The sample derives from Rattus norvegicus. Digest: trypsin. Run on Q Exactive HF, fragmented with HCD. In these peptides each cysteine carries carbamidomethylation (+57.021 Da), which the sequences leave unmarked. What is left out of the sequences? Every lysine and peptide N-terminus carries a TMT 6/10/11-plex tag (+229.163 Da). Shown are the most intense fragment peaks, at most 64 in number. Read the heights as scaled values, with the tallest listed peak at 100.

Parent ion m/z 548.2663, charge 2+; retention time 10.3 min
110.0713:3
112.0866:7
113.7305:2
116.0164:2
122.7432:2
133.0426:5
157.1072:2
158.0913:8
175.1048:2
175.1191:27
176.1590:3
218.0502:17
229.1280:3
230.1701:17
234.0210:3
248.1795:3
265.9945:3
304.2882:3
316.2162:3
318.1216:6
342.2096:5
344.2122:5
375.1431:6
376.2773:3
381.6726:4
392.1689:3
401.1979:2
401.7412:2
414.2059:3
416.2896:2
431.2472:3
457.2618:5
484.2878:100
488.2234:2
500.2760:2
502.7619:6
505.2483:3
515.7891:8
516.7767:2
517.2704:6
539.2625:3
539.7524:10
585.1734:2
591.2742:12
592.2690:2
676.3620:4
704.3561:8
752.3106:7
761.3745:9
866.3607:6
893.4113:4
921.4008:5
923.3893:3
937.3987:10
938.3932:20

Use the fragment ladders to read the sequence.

For precursor m/z 548.2663 and charge 2+: neutral mass 1094.518 Da.

y series, C-terminal residue first, counted from water plus a proton (19.018):
y1 175.1191: +156.1013 = R
y3 392.1689: +217.0498 = a gap, perhaps C(+57.02) + G
y4 505.2483: +113.0794 = L/I
y6 752.3106: +247.0623 = a gap, perhaps C(+57.02) + S
What remains between the final y ion and the whole peptide (MH+)? 343.21 = N with the terminal +229.16

b series read N-terminus first; origin at a proton (1.007):
b1 344.2122: +343.2049 = N with the terminal +229.16
b2 431.2472: +87.0350 = S
b3 591.2742: +160.0270 = C(+57.02)
b4 704.3561: +113.0819 = L/I
b5 761.3745: +57.0184 = G
b6 921.4008: +160.0263 = C(+57.02)
Mass difference, last b ion to MH+ minus H2O: 156.11 = R

The peptide NSCIGCR is the match, with a theoretical mass of 1094.516 Da. The steps do not tell L from I, so the letters chosen there are not shown by the ladders.

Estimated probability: 0.99
Fragment assignments: 175.1191 = y1 | 392.1689 = y3 | 505.2483 = y4 | 752.3106 = y6 | 344.2122 = b1 | 431.2472 = b2 | 591.2742 = b3 | 704.3561 = b4 | 761.3745 = b5 | 921.4008 = b6 | 157.1072 = y1-H2O | 158.0913 = y1-NH3 | 318.1216 = y2-NH3 | 375.1431 = y3-NH3 | 488.2234 = y4-NH3 | 316.2162 = a1 | 676.3620 = a4 | 893.4113 = a6 | 539.2625 = precursor-H2O 2+ | 539.7524 = precursor-NH3 2+ | 112.0866 = imm. R-NH3 | 133.0426 = imm. C(cam) | 230.1701 = intact tag